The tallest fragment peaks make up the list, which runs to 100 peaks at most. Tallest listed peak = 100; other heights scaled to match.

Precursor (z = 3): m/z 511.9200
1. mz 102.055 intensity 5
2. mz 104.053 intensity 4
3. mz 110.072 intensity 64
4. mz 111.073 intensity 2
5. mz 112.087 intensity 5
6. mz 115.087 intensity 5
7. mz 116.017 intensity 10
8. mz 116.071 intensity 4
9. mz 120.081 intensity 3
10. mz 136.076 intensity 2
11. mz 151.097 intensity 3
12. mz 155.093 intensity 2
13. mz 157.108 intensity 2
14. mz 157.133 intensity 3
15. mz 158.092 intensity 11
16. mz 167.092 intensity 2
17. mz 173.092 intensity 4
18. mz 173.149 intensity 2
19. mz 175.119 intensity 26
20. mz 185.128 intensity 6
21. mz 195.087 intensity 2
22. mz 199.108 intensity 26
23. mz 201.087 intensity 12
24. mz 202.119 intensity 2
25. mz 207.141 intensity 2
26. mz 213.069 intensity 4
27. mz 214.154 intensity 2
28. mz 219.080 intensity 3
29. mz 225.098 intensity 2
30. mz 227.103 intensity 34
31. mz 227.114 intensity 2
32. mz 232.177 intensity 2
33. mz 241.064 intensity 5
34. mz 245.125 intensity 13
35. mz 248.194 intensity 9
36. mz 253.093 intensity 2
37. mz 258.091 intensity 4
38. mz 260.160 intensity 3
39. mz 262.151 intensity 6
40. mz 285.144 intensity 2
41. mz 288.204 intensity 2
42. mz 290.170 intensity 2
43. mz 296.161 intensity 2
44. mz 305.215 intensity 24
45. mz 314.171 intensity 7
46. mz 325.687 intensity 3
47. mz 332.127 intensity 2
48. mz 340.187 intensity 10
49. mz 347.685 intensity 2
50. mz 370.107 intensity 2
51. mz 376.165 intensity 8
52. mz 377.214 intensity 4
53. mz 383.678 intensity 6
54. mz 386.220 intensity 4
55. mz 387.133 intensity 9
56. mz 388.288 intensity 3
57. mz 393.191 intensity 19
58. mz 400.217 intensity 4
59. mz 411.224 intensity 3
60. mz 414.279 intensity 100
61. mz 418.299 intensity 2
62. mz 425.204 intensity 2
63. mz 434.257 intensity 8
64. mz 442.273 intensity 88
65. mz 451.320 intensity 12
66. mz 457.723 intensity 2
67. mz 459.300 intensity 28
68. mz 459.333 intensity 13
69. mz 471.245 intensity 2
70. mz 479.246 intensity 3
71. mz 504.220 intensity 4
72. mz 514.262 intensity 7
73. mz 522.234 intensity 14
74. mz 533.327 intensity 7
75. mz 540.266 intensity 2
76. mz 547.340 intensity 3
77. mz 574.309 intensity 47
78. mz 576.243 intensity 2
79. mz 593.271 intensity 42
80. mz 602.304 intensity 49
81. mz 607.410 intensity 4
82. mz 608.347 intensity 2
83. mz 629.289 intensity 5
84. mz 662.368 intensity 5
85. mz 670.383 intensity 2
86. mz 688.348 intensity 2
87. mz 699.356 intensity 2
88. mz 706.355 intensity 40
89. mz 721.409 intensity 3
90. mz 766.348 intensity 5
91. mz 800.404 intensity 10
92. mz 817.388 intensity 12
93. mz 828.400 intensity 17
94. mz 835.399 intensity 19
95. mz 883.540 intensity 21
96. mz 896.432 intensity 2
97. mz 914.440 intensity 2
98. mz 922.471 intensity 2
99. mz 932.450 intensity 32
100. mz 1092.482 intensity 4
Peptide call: (+304.21)-HC(+57.02)PELAEMSR - 99%
Elemental formula: C57[13C]7H105N17[15N]2O20S2 | Theoretical neutral mass: 1532.7400 Da | Bonds covered: 9 of 9 | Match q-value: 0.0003 | Taxon: Homo sapiens | Precursor neutral mass: 1532.738 Da | Order not fixed by the main ion series: none
Interpreted peaks: 175.12 -> y(1), 262.15 -> y(2), 393.19 -> y(3), 522.23 -> y(4), 593.27 -> y(5), 706.36 -> y(6), 835.40 -> y(7), 932.45 -> y(8), 1092.48 -> y(9), 442.27 -> b(1), 602.30 -> b(2), 699.36 -> b(3), 828.40 -> b(4), 471.25 -> b(5)²⁺, 157.11 -> y(1)-H2O, 158.09 -> y(1)-NH3, 245.13 -> y(2)-NH3, 376.17 -> y(3)-NH3, 504.22 -> y(4)-H2O, 576.24 -> y(5)-NH3, 688.35 -> y(6)-H2O, 817.39 -> y(7)-H2O, 914.44 -> y(8)-H2O, 457.72 -> y(8)-H2O²⁺, 414.28 -> a(1), 574.31 -> a(2), 800.40 -> a(4), 157.13 -> internal LA-CO, 173.09 -> internal AE-CO, 185.13 -> internal LA, 199.11 -> internal PE-CO, 201.09 -> internal AE, 219.08 -> internal MS, 227.10 -> internal PE, 258.09 -> internal C(+57.02)P, 296.16 -> internal ELA-H2O, 314.17 -> internal ELA, 332.13 -> internal AEM, 340.19 -> internal PEL, 387.13 -> internal C(+57.02)PE, 411.22 -> internal PELA, 540.27 -> internal PELAE, 102.06 -> Imm-E, 104.05 -> Imm-M, 110.07 -> Imm-H, 112.09 -> Imm-R-NH3, 305.22 -> tag ion

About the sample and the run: organism=Homo sapiens. Conditions of this sample: strain: HepaRG. Proteins were digested with trypsin.